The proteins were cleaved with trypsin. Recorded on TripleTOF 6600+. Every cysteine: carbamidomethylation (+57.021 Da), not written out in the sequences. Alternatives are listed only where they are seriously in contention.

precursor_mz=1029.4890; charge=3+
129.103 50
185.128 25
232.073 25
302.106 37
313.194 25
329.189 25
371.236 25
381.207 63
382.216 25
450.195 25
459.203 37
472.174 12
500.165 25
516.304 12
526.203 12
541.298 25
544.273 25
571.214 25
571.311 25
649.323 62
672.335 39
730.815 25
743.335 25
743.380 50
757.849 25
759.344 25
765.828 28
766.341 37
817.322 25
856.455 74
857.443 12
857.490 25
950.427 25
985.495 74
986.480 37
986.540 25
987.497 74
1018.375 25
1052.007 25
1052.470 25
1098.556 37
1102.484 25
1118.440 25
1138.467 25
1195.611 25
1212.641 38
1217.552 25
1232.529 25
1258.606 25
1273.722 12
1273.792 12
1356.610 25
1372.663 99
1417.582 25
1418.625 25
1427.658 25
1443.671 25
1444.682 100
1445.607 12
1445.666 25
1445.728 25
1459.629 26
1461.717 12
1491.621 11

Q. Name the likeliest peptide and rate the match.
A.
1) IKEAEGEDETELDALACNLELAQYYAK (prob. 99%)

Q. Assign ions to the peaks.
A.
129.103,y1-H2O
371.236,b3
381.207,y3
459.203,int LACN
544.273,y4
571.311,b5
672.335,y5
743.380,y6
856.455,y7
985.495,y8
1102.484,b10
1195.611,y10-NH3
1212.641,y10
1372.663,y11
1443.671,y12
1459.629,b13